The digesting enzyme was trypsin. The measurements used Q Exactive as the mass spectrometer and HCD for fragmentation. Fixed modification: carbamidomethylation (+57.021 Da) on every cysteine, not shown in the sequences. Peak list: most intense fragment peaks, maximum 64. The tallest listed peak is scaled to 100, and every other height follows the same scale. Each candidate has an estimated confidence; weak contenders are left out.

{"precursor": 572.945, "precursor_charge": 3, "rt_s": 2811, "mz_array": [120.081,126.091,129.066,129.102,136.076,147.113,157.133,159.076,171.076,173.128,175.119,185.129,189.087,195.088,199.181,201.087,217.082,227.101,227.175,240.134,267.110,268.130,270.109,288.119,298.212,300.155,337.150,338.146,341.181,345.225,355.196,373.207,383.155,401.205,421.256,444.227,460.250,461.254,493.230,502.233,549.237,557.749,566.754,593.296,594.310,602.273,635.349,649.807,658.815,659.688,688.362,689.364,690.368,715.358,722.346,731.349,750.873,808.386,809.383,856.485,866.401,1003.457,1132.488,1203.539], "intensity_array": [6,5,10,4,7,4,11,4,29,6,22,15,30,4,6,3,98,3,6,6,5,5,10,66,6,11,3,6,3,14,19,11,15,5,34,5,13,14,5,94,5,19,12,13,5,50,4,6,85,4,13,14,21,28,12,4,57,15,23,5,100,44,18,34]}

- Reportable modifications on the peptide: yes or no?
  No, nothing to report.

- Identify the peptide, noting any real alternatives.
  {"TDALIAEHGSEGDFVR": 0.99}

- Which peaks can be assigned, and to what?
  - y1, 175.119
- y3, 421.256
- y6, 722.346
- y7, 809.383
- y8, 866.401
- y9, 1003.457
- y9(2+), 502.233
- y10(2+), 566.754
- y11, 1203.539
- y11(2+), 602.273
- y12(2+), 658.815
- y13(2+), 715.358
- y14(2+), 750.873
- y15(2+), 808.386
- b2, 217.082
- b3, 288.119
- b4, 401.205
- y9-H2O(2+), 493.230
- y10-H2O(2+), 557.749
- y12-H2O(2+), 649.807
- b3-H2O, 270.109
- a2, 189.087
- a4, 373.207
- AL-CO internal, 157.133
- AL internal, 185.129
- HG internal, 195.088
- LI-CO internal, 199.181
- AE internal, 201.087
- LI internal, 227.175
- EH internal, 267.110
- ALI internal, 298.212
- DAL internal, 300.155
- AEH internal, 338.146
- imm. F, 120.081